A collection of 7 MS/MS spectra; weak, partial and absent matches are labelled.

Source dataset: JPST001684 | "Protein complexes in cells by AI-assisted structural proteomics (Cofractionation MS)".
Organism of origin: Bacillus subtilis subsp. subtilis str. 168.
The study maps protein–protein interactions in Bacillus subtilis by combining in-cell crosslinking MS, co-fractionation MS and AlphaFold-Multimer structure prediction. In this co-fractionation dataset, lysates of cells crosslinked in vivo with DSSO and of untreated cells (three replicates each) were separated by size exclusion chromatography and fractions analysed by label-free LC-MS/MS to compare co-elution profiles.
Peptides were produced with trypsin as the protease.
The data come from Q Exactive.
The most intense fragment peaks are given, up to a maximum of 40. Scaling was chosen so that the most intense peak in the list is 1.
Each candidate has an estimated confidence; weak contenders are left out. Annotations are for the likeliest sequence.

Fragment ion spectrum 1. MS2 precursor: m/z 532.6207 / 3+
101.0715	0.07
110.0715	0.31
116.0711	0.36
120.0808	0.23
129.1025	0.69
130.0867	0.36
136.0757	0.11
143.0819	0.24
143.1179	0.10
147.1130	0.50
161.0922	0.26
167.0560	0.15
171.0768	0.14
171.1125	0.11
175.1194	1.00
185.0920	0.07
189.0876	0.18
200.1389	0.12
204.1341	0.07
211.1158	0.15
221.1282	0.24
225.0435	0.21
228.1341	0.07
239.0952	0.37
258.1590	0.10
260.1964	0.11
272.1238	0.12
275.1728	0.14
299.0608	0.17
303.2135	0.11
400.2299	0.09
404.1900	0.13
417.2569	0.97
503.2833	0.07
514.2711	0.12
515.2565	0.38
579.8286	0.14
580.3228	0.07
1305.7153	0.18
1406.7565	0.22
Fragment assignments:
m/z 147.1130: y1 +K
m/z 260.1964: y2 +I
m/z 579.8286: y10++
m/z 1305.7153: y11 +F
m/z 1406.7565: y12 +T
m/z 189.0876: b2 +ST
m/z 129.1025: y1-H2O
m/z 130.0867: y1-NH3
m/z 171.0768: b2-H2O
m/z 272.1238: b3-H2O
m/z 161.0922: a2
m/z 400.2299: int(KDR)
m/z 515.2565: int(DKDR)
m/z 120.0808: imm. F
Likeliest peptide: STTFGDDKDRVLIK selected as M+1
Est. probability: 90%
Taxon: Bacillus subtilis; Neutral mass: 1594.840 Da (M+1 peak)

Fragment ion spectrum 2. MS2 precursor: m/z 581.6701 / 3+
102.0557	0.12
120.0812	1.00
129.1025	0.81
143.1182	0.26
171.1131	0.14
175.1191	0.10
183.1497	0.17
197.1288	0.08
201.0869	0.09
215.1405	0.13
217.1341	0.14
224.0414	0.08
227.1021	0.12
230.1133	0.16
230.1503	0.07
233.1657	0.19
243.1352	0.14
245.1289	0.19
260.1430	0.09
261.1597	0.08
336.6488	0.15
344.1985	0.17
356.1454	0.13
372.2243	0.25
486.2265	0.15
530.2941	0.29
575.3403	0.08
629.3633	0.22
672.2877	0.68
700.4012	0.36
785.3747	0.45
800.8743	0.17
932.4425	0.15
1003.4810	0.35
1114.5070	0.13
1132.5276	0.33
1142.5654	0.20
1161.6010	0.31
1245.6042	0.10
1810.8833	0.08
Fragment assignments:
m/z 372.2243: y3 +PQK
m/z 530.2941: y5 +GT
m/z 629.3633: y6 +V
m/z 700.4012: y7 +A
m/z 171.1131: b2 +GL
m/z 129.1025: y1-H2O
m/z 143.1182: a2
m/z 120.0812: imm. F
Likeliest peptide: GLAQADIIFIAVGTPQK selected as M+1
Est. probability: 90%
Taxon: Bacillus subtilis; Neutral mass: 1741.988 Da (M+1 peak)

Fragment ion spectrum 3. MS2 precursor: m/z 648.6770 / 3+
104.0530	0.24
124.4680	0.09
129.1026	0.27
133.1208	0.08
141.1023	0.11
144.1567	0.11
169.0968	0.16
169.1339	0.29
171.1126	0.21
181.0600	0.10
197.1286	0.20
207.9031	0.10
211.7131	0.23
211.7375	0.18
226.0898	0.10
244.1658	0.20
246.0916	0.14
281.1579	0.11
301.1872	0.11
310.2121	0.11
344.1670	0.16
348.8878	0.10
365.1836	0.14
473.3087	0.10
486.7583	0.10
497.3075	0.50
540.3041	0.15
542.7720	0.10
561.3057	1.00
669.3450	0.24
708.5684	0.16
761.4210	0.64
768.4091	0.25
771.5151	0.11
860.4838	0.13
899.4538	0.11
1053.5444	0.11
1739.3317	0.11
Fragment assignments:
m/z 365.1836: y3 +M(ox)AK
m/z 561.3057: y5 +PV
m/z 281.1579: y5++
m/z 761.4210: y7 +SI
m/z 860.4838: y8 +V
m/z 540.3041: b5
m/z 669.3450: b6 +E
m/z 768.4091: b7 +V
m/z 899.4538: b8 +M
m/z 129.1026: y1-H2O
m/z 301.1872: y3-CH4SO
m/z 497.3075: y5-CH4SO
m/z 171.1126: a2
m/z 169.1339: int(PV-CO)
m/z 197.1286: int(PV)
m/z 246.0916: int(MN)
m/z 310.2121: int(IPV)
m/z 104.0530: imm. M
Likeliest peptide: PTIVEEVMNAVSIPVM(ox)AK
Est. probability: 90%
Taxon: Bacillus subtilis; Neutral mass: 1943.009 Da

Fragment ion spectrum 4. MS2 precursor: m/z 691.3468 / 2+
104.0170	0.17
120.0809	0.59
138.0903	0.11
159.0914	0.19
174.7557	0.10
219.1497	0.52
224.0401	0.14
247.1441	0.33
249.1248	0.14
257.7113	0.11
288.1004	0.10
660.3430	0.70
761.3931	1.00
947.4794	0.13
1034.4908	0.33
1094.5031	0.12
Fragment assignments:
m/z 660.3430: y8
m/z 761.3931: y9 +T
m/z 947.4794: y10 +W
m/z 1034.4908: y11 +S
m/z 247.1441: b2 +VF
m/z 219.1497: a2
m/z 249.1248: int(FT)
m/z 120.0809: imm. F
m/z 159.0914: imm. W
Likeliest peptide: VFTSWTGGGAAASR(me)
Est. probability: 35%
Neutral mass: 1380.679 Da

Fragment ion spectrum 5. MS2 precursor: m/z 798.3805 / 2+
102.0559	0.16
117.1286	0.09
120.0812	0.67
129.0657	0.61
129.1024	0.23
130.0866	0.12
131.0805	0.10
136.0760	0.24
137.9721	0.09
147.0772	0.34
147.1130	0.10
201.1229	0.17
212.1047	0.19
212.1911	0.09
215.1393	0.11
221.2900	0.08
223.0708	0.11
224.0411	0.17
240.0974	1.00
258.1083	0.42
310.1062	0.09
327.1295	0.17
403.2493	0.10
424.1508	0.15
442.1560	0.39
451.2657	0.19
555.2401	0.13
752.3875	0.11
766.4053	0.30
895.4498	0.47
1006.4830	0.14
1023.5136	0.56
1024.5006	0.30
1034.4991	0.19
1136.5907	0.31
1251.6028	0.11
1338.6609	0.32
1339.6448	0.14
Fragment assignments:
m/z 451.2657: y3 +VYR(me)
m/z 766.4053: y6 +TVD
m/z 895.4498: y7 +E
m/z 1023.5136: y8 +Q
m/z 1136.5907: y9 +I
m/z 1251.6028: y10 +D
m/z 1338.6609: y11 +S
m/z 258.1083: b2 +EQ
m/z 1006.4830: y8-NH3
m/z 240.0974: b2-H2O
m/z 327.1295: b3-H2O
m/z 442.1560: b4-H2O
m/z 555.2401: b5-H2O
m/z 102.0559: a1
m/z 201.1229: int(TV)
m/z 136.0760: imm. Y
Likeliest peptide: EQSDIQETVDVYR(me)
Est. probability: 70%
Runners-up: EQSDIQETVD(me)VYR (prob. 15%); EQSDIQE(me)TVDVYR (prob. 5%)
Positional isomers that this scan does not fully resolve.
Taxon: Bacillus subtilis; Neutral mass: 1594.746 Da

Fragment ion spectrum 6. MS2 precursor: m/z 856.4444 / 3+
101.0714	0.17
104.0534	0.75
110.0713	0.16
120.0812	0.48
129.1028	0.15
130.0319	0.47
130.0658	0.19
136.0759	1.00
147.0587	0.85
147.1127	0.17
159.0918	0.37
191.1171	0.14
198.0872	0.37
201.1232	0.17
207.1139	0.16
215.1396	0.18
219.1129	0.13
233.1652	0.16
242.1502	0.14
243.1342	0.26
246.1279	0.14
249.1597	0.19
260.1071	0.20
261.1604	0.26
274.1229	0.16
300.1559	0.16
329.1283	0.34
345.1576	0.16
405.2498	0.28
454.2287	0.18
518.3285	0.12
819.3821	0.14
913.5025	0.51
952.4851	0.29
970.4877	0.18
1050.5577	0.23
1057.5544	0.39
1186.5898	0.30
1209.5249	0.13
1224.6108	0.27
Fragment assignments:
m/z 147.1127: y1 +K
m/z 913.5025: y9
m/z 1057.5544: y11 +GS
m/z 1186.5898: y12 +E
m/z 970.4877: b11
m/z 129.1028: y1-H2O
m/z 201.1232: y2-NH3
m/z 454.2287: b5-H2O
m/z 952.4851: b11-H2O
Likeliest peptide: ASLEAAGAEAVLANLEGSPE(me)EIAAAAK
Est. probability: 20%
Runners-up: ASLEAAGAEAVLANLEGSPEE(me)IAAAAK (prob. 20%)
Positional isomers that this scan does not fully resolve.
Neutral mass: 2566.311 Da

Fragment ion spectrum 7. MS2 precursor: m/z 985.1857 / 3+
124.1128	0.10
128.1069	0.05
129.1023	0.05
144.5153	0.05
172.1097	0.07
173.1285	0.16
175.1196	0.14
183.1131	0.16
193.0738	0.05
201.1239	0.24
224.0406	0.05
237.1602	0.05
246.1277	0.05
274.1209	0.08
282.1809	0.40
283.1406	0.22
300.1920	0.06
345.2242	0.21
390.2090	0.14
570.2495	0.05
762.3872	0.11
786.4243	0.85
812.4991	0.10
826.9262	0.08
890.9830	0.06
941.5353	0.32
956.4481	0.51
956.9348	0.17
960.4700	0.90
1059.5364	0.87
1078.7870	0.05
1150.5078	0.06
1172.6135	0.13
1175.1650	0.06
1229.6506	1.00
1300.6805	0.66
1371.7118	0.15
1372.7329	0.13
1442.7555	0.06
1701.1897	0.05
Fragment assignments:
m/z 175.1196: y1 +R
m/z 390.2090: y3 +SQ
m/z 786.4243: y6 +PWL
m/z 960.4700: y7 +C[+71.0371]
m/z 1059.5364: y8 +V
m/z 1172.6135: y9 +I
m/z 1229.6506: y10 +G
m/z 1300.6805: y11 +A
m/z 1371.7118: y12 +A
m/z 1442.7555: y13 +A
m/z 201.1239: b2 +VT
m/z 300.1920: b3 +V
m/z 812.4991: b7
m/z 941.5353: b8 +E
m/z 826.9262: b16++
m/z 183.1131: b2-H2O
m/z 282.1809: b3-H2O
m/z 173.1285: a2
m/z 246.1277: int(VC[+71.0371]-CO)
m/z 274.1209: int(VC[+71.0371])
m/z 283.1406: int(PGQ)
m/z 570.2495: int(PGQATD)
Likeliest peptide: VTVIDRKEPGQATDAAAGIVC[+71.0371]PWLSQR selected as M+1
Est. probability: 90%
Taxon: Bacillus subtilis; Neutral mass: 2952.535 Da (M+1 peak)